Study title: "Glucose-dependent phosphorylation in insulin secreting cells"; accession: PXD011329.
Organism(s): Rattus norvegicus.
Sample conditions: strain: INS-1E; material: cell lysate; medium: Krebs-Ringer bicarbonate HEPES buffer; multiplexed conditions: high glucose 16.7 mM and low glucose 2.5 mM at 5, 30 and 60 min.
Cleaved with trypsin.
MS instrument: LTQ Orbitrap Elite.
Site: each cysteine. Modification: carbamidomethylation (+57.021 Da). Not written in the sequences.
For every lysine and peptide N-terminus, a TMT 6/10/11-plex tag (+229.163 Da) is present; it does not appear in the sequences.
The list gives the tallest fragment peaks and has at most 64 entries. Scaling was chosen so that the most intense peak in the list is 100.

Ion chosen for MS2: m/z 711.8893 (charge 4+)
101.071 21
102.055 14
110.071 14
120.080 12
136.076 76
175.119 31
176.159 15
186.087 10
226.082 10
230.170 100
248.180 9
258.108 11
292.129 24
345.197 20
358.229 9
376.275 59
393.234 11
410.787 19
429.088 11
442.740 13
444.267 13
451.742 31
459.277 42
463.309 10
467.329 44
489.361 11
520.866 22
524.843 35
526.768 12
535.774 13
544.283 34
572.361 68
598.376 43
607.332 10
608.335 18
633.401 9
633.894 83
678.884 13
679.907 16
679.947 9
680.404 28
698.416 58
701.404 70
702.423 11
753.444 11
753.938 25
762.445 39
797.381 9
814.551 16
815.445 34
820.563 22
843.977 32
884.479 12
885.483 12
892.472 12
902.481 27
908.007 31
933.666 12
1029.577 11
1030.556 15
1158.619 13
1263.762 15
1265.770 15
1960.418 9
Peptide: QTIENSQGAYQEAFDISKK
Estimated probability: 99%
Runners-up: nothing close
Calculated monoisotopic mass: 2843.5274 Da; Mass error: +0.3 ppm; Protein: 14-3-3 protein theta (Ywhaq, P68255); Residues: 140-158; Protein's organism: Rattus norvegicus; Measured neutral mass: 2843.528 Da; Residues whose order the peaks leave open: G8-A9, S17-K18
Labelled peaks:
101.071 21 imm. Q
102.055 14 imm. E
110.071 14 unknown
120.080 12 imm. F
136.076 76 imm. Y
175.119 31 unknown
176.159 15 unknown
186.087 10 internal-QG
226.082 10 unknown
230.170 100 whole tag
248.180 9 unknown
258.108 11 internal-QE
292.129 24 internal-YQ
345.197 20 unknown
358.229 9 b1
376.275 59 y1
393.234 11 unknown
410.787 19 y3 2+
429.088 11 unknown
442.740 13 unknown
444.267 13 unknown
451.742 31 unknown
459.277 42 b2
463.309 10 unknown
467.329 44 y4 2+
489.361 11 unknown
520.866 22 unknown
524.843 35 y5 2+
526.768 12 unknown
535.774 13 unknown
544.283 34 unknown
572.361 68 b3
598.376 43 y6 2+
607.332 10 unknown
608.335 18 unknown
633.401 9 unknown
633.894 83 y7 2+
678.884 13 unknown
679.907 16 unknown
679.947 9 unknown
680.404 28 unknown
698.416 58 y8 2+
701.404 70 b4
702.423 11 unknown
753.444 11 y9-H2O 2+
753.938 25 y9-NH3 2+
762.445 39 y9 2+
797.381 9 unknown
814.551 16 unknown
815.445 34 b5
820.563 22 y3
843.977 32 y10 2+
884.479 12 unknown
885.483 12 unknown
892.472 12 unknown
902.481 27 b6
908.007 31 y12 2+
933.666 12 unknown
1029.577 11 unknown
1030.556 15 unknown
1158.619 13 unknown
1263.762 15 unknown
1265.770 15 unknown
1960.418 9 unknown